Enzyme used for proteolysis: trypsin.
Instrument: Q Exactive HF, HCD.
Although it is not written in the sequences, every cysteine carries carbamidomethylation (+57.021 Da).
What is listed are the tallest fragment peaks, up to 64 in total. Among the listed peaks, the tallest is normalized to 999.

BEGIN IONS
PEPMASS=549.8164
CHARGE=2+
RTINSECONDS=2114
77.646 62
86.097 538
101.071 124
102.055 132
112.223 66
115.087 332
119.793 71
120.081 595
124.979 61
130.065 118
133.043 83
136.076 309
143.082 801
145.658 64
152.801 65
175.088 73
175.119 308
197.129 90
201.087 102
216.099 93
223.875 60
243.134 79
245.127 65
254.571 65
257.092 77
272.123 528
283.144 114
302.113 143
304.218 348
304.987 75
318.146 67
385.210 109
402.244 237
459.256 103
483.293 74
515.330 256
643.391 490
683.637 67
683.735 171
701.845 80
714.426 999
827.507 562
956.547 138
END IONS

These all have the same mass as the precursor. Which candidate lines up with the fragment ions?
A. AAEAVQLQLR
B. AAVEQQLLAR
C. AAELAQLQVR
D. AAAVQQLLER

Answer: C, AAELAQLQVR.

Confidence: 0.99
Fragment ions:
86.097  immonium L/I
101.071  immonium Q
102.055  immonium E
115.087  a2
143.082  b2
175.119  y1
201.087  internal AE
243.134  internal EL
272.123  b3
385.210  b4
402.244  y3
515.330  y4
643.391  y5
714.426  y6
827.507  y7
956.547  y8